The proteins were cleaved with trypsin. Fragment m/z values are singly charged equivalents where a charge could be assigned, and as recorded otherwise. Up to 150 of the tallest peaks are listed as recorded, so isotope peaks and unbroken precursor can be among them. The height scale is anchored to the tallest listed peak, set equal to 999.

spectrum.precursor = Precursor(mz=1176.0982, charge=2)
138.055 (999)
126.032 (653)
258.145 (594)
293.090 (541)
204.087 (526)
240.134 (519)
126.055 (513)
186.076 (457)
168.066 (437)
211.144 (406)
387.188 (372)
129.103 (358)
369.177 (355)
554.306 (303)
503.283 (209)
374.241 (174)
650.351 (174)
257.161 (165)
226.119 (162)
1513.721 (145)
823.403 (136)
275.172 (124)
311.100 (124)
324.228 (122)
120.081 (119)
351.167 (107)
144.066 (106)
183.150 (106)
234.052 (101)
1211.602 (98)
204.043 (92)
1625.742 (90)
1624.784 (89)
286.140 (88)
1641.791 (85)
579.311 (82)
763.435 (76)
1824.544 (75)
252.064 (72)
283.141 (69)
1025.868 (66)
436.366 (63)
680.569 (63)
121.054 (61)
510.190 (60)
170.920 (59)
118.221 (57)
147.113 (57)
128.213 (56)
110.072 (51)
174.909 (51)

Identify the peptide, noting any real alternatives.
EKEPLLQSTNYGNNLFEVQK 99%

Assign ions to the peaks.
120.081: imm(F) | 129.103: y1-H2O | 147.113: y1 | 240.134: b2-H2O | 257.161: y2-H2O | 258.145: b2 | 275.172: y2 | 324.228: PLL internal | 369.177: b3-H2O | 374.241: y3 | 387.188: b3 | 503.283: y4 | 579.311: b5-H2O | 650.351: y5 | 763.435: y6 | 1211.602: y10 | 1513.721: y13 | 1641.791: y14